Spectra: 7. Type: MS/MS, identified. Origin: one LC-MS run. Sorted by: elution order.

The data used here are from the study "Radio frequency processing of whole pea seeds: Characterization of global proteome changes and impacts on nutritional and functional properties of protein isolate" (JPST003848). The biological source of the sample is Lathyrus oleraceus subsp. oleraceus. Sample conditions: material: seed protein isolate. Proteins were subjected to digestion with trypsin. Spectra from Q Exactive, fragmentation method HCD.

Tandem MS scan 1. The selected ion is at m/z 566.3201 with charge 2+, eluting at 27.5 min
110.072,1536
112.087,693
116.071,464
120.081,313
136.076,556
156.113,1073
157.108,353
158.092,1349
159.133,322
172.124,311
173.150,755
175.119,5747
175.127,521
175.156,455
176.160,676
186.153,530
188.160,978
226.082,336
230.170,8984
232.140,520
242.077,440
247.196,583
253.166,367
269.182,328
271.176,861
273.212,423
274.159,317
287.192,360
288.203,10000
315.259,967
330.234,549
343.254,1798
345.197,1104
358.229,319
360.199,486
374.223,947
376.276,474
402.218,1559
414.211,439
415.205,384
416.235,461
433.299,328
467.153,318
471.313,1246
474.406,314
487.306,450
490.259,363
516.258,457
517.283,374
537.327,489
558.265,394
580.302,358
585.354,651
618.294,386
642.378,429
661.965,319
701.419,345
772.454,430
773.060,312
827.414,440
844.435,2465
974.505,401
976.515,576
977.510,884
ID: (tmt)-LQNGSDIR, good, 95%
Chemical formula: C44[13C]4H83N14[15N]O16
Annotated peaks: 288.203 is y2; 230.170 is intact tag; 175.119 is y1; 844.435 is b6; 343.254 is b1; 158.092 is y1-NH3; 471.313 is b2; 315.259 is a1; 271.176 is y2-NH3; 112.087 is imm. R-NH3; 585.354 is b3; 827.414 is b6-NH3; 642.378 is b4; 490.259 is y4; 157.108 is y1-H2O

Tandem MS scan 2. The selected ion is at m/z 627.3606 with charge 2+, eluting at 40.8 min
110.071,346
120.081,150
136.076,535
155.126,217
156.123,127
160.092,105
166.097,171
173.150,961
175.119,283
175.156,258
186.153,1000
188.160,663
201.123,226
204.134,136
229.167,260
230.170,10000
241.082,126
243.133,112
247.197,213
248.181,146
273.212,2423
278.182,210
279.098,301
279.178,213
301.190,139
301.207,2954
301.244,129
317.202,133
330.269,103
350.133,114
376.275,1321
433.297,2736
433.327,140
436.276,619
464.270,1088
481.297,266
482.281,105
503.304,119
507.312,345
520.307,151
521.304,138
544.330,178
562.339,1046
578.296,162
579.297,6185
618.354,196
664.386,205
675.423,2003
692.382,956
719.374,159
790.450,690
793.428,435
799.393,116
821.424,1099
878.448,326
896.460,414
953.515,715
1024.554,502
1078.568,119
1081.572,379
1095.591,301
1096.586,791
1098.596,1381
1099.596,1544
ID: (tmt)-AYDLEGK(tmt), firm, 99%
Chemical formula: C51[13C]8H94N10[15N]2O17
Annotated peaks: 230.170 is intact tag; 579.297 is b3; 301.207 is b1; 433.297 is y2; 273.212 is a1; 675.423 is y4; 376.275 is y1; 821.424 is b5; 464.270 is b2; 562.339 is y3; 692.382 is b4; 953.515 is y6; 790.450 is y5; 436.276 is a2; 136.076 is imm. Y; 793.428 is a5; 878.448 is b6; 279.098 is int YD; 664.386 is a4; 618.354 is prec-H2O 2+; 544.330 is y3-H2O; 243.133 is int LE

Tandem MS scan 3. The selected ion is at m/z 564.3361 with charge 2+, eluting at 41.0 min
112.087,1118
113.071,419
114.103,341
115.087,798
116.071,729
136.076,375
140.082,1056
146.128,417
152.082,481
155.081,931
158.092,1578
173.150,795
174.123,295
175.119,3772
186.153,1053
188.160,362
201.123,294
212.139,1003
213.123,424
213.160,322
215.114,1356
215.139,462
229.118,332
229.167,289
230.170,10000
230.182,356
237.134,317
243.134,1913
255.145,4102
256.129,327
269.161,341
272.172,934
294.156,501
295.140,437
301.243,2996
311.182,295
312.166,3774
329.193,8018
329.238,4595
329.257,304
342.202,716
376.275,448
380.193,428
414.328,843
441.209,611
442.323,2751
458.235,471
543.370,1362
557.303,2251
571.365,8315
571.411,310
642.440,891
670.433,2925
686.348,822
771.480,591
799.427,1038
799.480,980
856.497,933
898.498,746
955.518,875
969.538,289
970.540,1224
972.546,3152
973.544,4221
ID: (tmt)-VIEVEGPR, firm, 99%
Chemical formula: C47[13C]4H87N12[15N]O15
Annotated peaks: 230.170 is intact tag; 571.365 is b3; 329.193 is y3; 329.238 is b1; 255.145 is y2-NH3; 312.166 is y3-NH3; 175.119 is y1; 301.243 is a1; 670.433 is b4; 442.323 is b2; 557.303 is y5; 243.134 is int IE; 158.092 is y1-NH3; 543.370 is a3; 112.087 is imm. R-NH3; 799.427 is y7; 799.480 is b5; 272.172 is y2; 856.497 is b6; 155.081 is int GP; 642.440 is a4; 414.328 is a2; 686.348 is y6; 342.202 is int IEV; 441.209 is y4-NH3; 771.480 is a5; 458.235 is y4; 215.139 is int IE-CO; 229.118 is int EV; 311.182 is y3-H2O; 201.123 is int EV-CO

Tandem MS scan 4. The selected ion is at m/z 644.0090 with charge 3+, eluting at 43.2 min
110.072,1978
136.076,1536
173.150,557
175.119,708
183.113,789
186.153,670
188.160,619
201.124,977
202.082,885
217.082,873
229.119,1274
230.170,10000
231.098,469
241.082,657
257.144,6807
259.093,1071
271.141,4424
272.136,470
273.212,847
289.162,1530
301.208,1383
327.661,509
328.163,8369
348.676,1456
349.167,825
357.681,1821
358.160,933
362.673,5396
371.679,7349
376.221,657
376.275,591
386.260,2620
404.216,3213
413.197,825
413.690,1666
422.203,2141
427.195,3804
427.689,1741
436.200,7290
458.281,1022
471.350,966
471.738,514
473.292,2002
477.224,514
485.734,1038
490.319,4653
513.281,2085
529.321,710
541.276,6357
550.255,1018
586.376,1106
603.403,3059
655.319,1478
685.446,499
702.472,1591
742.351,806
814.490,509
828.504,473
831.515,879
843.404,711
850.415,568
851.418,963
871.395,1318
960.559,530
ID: (tmt)-ACHNSEVEEVIK(tmt)N, firm, 99%
Chemical formula: C76[13C]8H138N20[15N]2O27S
Annotated peaks: 230.170 is intact tag; 328.163 is b4 2+; 371.679 is b5 2+; 436.200 is b6 2+; 541.276 is b3; 362.673 is b5-H2O 2+; 490.319 is y2; 271.141 is b3 2+; 427.195 is b6-H2O 2+; 404.216 is b2; 603.403 is y3; 513.281 is a3; 473.292 is y2-NH3; 110.072 is imm. H; 427.689 is b6-NH3 2+; 702.472 is y4; 655.319 is b4; 301.208 is b1; 871.395 is b6; 229.119 is int EV; 586.376 is y3-NH3; 259.093 is int EE; 485.734 is b7 2+; 550.255 is b8 2+; 201.124 is int EV-CO; 471.350 is int IK(tmt); 358.160 is int EVE; 202.082 is int NS; 831.515 is y5; 217.082 is int SE; 273.212 is a1; 742.351 is b5; 843.404 is a6; 241.082 is int EE-H2O; 376.221 is a2; 960.559 is y6; 477.224 is b7-NH3 2+; 814.490 is y5-NH3; 685.446 is y4-NH3; 231.098 is int EE-CO

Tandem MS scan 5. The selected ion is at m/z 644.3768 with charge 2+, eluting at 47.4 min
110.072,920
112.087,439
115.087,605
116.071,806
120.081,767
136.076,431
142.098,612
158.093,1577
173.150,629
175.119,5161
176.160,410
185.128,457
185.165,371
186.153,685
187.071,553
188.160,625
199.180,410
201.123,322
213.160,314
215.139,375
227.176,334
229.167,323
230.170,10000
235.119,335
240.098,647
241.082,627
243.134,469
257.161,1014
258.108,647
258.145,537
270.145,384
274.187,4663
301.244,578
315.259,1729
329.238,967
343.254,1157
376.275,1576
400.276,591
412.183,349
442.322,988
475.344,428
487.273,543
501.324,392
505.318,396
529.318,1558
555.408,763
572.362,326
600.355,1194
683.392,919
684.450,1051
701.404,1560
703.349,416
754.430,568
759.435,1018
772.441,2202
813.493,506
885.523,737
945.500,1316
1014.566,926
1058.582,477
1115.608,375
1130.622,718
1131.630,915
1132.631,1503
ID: (tmt)-IGEATALEVR, firm, 99%
Chemical formula: C53[13C]4H99N14[15N]O18
Annotated peaks: 230.170 is intact tag; 175.119 is y1; 274.187 is y2; 772.441 is b6; 315.259 is a1; 158.093 is y1-NH3; 701.404 is b5; 529.318 is b3; 945.500 is y9; 600.355 is b4; 343.254 is b1; 759.435 is y7; 257.161 is y2-NH3; 1014.566 is b8; 683.392 is b5-H2O; 885.523 is b7; 240.098 is int GEA-H2O; 258.108 is int GEA; 400.276 is b2; 754.430 is b6-H2O; 187.071 is int GE; 243.134 is int LE; 185.128 is int AL; 112.087 is imm. R-NH3; 501.324 is a3; 215.139 is int LE-CO; 572.362 is a4

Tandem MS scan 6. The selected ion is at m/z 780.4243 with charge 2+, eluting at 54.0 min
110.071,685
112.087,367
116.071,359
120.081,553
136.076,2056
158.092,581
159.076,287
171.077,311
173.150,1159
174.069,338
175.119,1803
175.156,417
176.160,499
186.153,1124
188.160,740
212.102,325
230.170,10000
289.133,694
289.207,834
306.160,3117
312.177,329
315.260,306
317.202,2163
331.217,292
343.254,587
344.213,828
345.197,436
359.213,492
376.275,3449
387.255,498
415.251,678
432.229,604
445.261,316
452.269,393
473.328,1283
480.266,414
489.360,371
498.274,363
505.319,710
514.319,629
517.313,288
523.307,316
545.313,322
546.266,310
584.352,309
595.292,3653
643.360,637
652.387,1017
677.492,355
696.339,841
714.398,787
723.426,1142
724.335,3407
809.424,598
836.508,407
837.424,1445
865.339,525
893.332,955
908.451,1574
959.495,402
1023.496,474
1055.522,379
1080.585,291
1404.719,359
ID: (tmt)-SYDEIAFEK(tmt), firm, 99%
Chemical formula: C66[13C]8H112N12[15N]2O22
Annotated peaks: 230.170 is intact tag; 595.292 is b3; 376.275 is y1; 724.335 is b4; 317.202 is b1; 136.076 is imm. Y; 908.451 is b6; 837.424 is b5; 723.426 is y4; 652.387 is y3; 696.339 is a4; 289.207 is a1; 505.319 is y2; 809.424 is a5; 120.081 is imm. F; 480.266 is b2; 836.508 is y5; 452.269 is a2; 1055.522 is b7; 1080.585 is y7

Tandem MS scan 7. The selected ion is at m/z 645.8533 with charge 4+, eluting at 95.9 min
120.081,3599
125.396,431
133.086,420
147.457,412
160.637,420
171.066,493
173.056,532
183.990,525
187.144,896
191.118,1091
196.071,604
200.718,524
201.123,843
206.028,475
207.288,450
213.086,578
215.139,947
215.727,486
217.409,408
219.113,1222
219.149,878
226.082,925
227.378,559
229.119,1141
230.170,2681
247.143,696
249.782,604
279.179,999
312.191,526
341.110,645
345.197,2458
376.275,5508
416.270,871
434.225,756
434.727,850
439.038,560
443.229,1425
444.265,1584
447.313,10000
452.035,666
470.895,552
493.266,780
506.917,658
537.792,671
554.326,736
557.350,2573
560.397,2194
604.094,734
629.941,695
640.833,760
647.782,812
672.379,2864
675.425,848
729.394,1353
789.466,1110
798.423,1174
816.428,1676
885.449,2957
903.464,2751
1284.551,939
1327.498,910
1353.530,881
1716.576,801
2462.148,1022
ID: (tmt)-DVLDGSSVAFVETLENDLAK(tmt), firm, 99%
Chemical formula: C108[13C]8H188N24[15N]2O39
Annotated peaks: 447.313 is y2; 376.275 is y1; 120.081 is imm. F; 885.449 is b7-H2O; 672.379 is b4; 903.464 is b7; 230.170 is intact tag; 557.350 is b3; 345.197 is b1; 560.397 is y3; 816.428 is b6; 444.265 is b2; 729.394 is b5; 219.113 is int AF; 798.423 is b6-H2O; 229.119 is int LD; 789.466 is y5; 191.118 is int AF-CO; 215.139 is int TL; 187.144 is int TL-CO; 219.149 is int FV-CO; 416.270 is a2; 675.425 is y4; 201.123 is int LD-CO; 247.143 is int FV; 173.056 is int DG